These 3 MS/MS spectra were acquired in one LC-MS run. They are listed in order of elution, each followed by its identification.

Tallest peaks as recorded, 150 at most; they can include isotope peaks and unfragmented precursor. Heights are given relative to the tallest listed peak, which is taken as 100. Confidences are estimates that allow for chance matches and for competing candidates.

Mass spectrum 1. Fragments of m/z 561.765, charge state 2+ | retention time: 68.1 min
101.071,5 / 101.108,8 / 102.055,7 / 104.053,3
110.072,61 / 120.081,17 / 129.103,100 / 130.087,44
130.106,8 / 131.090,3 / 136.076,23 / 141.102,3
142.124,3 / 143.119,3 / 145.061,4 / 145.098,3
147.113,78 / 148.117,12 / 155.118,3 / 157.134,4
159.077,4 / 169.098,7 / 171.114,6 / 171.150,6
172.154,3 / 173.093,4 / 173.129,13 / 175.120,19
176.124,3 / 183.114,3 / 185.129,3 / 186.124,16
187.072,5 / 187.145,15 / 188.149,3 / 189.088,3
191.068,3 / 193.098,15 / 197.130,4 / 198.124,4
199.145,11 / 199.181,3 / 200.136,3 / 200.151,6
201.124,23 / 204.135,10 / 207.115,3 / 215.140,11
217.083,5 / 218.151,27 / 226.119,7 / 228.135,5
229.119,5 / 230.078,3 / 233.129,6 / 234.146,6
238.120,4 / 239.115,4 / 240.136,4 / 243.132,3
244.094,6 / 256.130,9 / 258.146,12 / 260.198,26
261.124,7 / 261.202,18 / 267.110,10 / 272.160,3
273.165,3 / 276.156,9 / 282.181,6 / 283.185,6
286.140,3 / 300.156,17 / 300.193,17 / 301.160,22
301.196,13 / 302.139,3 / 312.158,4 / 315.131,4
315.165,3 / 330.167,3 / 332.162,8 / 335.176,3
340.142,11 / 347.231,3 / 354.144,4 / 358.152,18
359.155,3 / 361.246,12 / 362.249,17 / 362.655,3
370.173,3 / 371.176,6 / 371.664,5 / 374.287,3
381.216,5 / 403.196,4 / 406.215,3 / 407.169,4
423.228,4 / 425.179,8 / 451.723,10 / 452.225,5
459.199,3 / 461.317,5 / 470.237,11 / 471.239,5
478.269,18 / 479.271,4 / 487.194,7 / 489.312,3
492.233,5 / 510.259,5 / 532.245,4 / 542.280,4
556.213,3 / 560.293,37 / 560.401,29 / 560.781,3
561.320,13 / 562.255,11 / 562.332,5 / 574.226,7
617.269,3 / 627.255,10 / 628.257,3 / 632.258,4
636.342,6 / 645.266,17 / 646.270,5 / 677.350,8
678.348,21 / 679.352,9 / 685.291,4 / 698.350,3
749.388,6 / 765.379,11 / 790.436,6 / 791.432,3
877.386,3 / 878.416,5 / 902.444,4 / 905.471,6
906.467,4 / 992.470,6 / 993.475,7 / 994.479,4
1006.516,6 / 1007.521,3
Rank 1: GYHESAPYAK - near certain
Matched intensity: 44%; Backbone bonds with an ion: 8 of 9; Observed mass: 1121.515 Da
Interpreted peaks: 101.11: immonium K, 102.06: immonium E, 110.07: immonium H, 129.10: y1-H2O+, 130.09: y1-NH3+, 130.11: y1-H2O+ isotope, 131.09: y1-NH3+ isotope, 136.08: immonium Y, 147.11: y1+, 148.12: y1+ isotope, 193.10: a2+, 201.12: y2-NH3+, 218.15: y2+, 238.12: SAP-H2O internal, 256.13: SAP internal, 332.16: APY internal, 340.14: b3-H2O+, 354.14: HES internal, 358.15: b3+, 359.16: b3+ isotope, 362.66: b7-H2O++, 371.66: b7++, 381.22: y3+, 425.18: HESA internal, 451.72: y8++, 452.23: y8++ isotope, 459.20: a4+, 478.27: y4+, 479.27: y4+ isotope, 487.19: b4+, 556.21: b5-H2O+, 574.23: b5+, 617.27: a6+, 627.26: b6-H2O+, 628.26: b6-H2O+ isotope, 636.34: y6+, 645.27: b6+, 646.27: b6+ isotope, 765.38: y7+, 902.44: y8+

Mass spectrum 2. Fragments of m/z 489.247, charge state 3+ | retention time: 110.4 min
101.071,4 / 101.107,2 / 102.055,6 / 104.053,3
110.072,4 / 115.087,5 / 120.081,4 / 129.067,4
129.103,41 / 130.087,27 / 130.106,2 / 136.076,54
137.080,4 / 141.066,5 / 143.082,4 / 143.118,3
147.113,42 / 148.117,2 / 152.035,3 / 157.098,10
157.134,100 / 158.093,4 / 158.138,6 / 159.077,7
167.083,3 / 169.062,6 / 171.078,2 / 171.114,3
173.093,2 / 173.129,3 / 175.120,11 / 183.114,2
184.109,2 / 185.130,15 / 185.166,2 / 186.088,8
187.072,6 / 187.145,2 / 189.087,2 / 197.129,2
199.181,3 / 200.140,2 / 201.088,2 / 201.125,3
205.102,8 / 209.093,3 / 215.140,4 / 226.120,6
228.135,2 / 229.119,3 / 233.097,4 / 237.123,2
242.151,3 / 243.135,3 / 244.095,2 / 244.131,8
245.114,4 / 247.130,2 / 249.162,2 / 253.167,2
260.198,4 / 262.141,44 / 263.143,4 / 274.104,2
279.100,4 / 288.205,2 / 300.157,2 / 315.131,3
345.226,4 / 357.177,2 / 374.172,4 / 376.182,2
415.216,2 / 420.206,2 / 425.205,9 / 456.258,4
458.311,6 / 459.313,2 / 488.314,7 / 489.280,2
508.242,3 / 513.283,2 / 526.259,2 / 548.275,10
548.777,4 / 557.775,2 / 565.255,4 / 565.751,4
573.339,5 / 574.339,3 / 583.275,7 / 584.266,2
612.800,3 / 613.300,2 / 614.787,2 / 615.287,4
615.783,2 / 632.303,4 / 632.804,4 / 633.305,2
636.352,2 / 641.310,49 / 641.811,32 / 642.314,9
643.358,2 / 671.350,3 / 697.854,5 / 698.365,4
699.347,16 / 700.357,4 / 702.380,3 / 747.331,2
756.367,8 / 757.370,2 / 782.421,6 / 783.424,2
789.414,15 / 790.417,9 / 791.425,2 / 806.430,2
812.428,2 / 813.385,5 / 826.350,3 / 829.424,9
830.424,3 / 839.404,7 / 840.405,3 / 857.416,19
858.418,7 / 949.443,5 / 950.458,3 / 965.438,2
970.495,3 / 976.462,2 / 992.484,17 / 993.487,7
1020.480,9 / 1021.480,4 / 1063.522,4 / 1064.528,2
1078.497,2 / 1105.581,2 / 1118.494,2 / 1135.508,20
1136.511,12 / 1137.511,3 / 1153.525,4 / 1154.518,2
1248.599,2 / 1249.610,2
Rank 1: ALGELRQDGTYDK - near certain
Matched intensity: 56%; Backbone bonds with an ion: 9 of 12; Observed mass: 1464.719 Da
Interpreted peaks: 101.07: immonium Q, 101.11: immonium K, 102.06: immonium E, 129.10: y1-H2O+, 130.09: y1-NH3+, 130.11: y1-H2O+ isotope, 136.08: immonium Y, 137.08: immonium Y isotope, 141.07: GT-H2O internal, 143.12: LG-CO internal, 147.11: y1+, 148.12: y1+ isotope, 157.13: a2+, 158.14: a2+ isotope, 159.08: GT internal, 169.06: GE-H2O internal, 171.11: LG internal, 185.13: b2+, 187.07: GE internal, 215.14: EL-CO internal, 242.15: b3+, 243.14: EL internal, 244.10: QD internal, 244.13: y2-H2O+, 245.11: y2-NH3+, 262.14: y2+, 263.14: y2+ isotope, 274.10: DGT internal, 279.10: YD internal, 300.16: LGE internal, 425.21: y3+, 456.26: GELR internal, 508.24: y4-H2O+, 513.28: LRQD internal, 526.26: y4+, 548.28: y9++, 548.78: y9++ isotope, 583.28: y5+, 612.80: y10++, 613.30: y10++ isotope, 632.30: y11-H2O++, 632.80: y11-H2O++ isotope, 633.31: y11-H2O++ 2nd isotope, 641.31: y11++, 641.81: y11++ isotope, 642.31: y11++ 2nd isotope, 697.85: y12++, 965.44: y8-NH3+

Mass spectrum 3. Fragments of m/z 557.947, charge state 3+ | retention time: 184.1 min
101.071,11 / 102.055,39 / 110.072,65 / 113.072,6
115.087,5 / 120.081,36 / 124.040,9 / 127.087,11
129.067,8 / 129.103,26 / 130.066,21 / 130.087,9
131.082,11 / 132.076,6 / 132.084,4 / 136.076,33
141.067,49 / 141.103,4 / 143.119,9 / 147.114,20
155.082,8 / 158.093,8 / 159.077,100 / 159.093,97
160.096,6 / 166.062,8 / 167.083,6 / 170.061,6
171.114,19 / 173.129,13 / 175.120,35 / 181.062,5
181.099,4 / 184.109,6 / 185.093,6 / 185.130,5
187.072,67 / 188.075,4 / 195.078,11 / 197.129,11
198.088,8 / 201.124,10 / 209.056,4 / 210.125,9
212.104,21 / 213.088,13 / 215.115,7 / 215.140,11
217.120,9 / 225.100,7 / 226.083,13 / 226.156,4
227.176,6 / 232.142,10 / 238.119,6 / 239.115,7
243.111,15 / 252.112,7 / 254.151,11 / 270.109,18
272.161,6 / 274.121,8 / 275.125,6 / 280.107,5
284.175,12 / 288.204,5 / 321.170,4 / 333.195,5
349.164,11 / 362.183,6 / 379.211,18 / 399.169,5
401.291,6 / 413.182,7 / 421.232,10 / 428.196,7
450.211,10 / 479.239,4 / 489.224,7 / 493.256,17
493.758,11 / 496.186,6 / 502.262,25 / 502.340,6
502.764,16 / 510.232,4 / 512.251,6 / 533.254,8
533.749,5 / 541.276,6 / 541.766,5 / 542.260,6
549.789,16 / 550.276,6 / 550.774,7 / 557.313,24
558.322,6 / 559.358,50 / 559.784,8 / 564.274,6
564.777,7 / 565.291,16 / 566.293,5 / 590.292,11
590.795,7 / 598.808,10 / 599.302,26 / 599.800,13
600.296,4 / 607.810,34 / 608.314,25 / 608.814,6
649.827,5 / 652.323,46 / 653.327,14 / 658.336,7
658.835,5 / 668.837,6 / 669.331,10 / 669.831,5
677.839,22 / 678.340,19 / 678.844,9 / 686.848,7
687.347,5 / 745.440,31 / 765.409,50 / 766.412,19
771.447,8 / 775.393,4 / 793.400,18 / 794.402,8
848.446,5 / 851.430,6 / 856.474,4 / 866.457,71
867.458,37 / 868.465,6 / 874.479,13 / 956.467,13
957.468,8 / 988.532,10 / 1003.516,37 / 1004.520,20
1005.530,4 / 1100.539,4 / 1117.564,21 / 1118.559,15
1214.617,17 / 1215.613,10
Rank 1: GEIGTPNHTLSWFGR - near certain
Matched intensity: 62%; Backbone bonds with an ion: 13 of 14; Observed mass: 1670.819 Da
Interpreted peaks: 102.06: immonium E, 110.07: immonium H, 120.08: immonium F, 143.12: IG-CO internal, 158.09: y1-NH3+, 159.08: a2+, 159.09: immonium W, 160.10: immonium W isotope, 171.11: IG internal, 173.13: LS-CO internal, 175.12: y1+, 184.11: PN-CO internal, 187.07: b2+, 188.08: b2+ isotope, 197.13: TL-H2O internal, 201.12: LS internal, 212.10: PN internal, 215.12: y2-NH3+, 215.14: TL internal, 232.14: y2+, 239.12: HT internal, 252.11: NH internal, 272.16: a3+, 274.12: SW internal, 349.16: PNH internal, 362.18: y3-NH3+, 379.21: y3+, 450.21: TPNH internal, 493.26: y8-H2O++, 493.76: y8-H2O++ isotope, 502.26: y8++, 502.76: y8++ isotope, 550.28: y9-H2O++, 550.77: y9-NH3++, 565.29: y4+, 566.29: y4+ isotope, 598.81: y10-H2O++, 599.30: y10-NH3++, 599.80: y10-NH3++ isotope, 600.30: y10-NH3++ 2nd isotope, 607.81: y10++, 608.31: y10++ isotope, 608.81: y10++ 2nd isotope, 649.83: y11-NH3++, 652.32: y5+, 653.33: y5+ isotope, 658.34: y11++, 658.84: y11++ isotope, 677.84: y12-H2O++, 678.34: y12-H2O++ isotope, 678.84: y12-H2O++ 2nd isotope, 686.85: y12++, 687.35: y12++ isotope, 765.41: y6+, 766.41: y6+ isotope, 848.45: y7-H2O+, 866.46: y7+, 867.46: y7+ isotope, 868.47: y7+ 2nd isotope, 1003.52: y8+, 1004.52: y8+ isotope, 1005.53: y8+ 2nd isotope, 1100.54: y9-NH3+, 1117.56: y9+, 1118.56: y9+ isotope, 1214.62: y10+, 1215.61: y10+ isotope
Further peaks fit a co-eluting peptide: QNEWGTLLR/2 at m/z 558.80, with 243.11: b2+, 288.20: y2+, 401.29: y3+, 502.34: y4+, 559.36: y5+, 745.44: y6+, 874.48: y7+, 988.53: y8+

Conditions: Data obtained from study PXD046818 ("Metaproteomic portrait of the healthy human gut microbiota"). The sample: organism: human gut metagenome; material: feces; clinical group: healthy. Digested with trypsin. Fragmentation was carried out by HCD, with orbitrap as the instrument.